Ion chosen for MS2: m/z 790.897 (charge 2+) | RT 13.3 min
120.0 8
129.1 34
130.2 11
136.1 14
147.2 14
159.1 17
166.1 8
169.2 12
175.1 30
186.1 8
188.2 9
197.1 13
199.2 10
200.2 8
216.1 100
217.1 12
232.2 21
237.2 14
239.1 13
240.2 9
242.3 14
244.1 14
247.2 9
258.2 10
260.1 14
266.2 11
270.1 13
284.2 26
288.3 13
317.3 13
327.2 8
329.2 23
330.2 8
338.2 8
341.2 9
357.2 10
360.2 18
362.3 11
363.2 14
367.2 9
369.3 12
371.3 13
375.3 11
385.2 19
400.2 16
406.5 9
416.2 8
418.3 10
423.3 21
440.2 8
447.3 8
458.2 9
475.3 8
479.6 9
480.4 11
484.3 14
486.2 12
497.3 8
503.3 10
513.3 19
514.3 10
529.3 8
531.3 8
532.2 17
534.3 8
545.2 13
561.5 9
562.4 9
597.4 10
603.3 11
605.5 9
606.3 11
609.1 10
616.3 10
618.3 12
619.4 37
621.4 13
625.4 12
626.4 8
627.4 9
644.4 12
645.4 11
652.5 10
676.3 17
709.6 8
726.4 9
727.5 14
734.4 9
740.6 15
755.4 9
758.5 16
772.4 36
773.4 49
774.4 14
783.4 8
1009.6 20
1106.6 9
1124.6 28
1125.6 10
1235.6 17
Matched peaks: y1 +K (147.2) | y2 +H (284.2) | y3 +T (385.2) | y4 +V (484.3) | y5 +H (621.4) | y6 +L (734.4) | y9 +GSM (1009.6) | y10 +D (1124.6) | y13++ +NIQ (740.6) | b2 +TN (216.1) | b3 +I (329.2) | y1-H2O (129.1) | y3-H2O (367.2) | y5-H2O (603.3) | y10-H2O (1106.6) | y11-NH3 (1235.6) | b4-NH3 (440.2) | a2 (188.2) | y10 M+1 (1125.6)
Candidates:
#1 TNIQDGSMLHVTHK (confidence 99%)
Modified residues: none
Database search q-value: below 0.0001
Protein: Protein YrdA (yrdA, P0A9W9)
Protein positions: 58-71
Species: Escherichia coli
Stretches of unproven order: G6-M8

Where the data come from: This one is from Escherichia coli. Sample conditions: material: cell pellet; medium: Mueller-Hinton II broth; time: overnight culture. Digestion of the proteins employed trypsin. Spectra from Orbitrap Fusion Lumos, fragmentation method HCD. Fragment masses are of low resolution, good to about 0.5 m/z.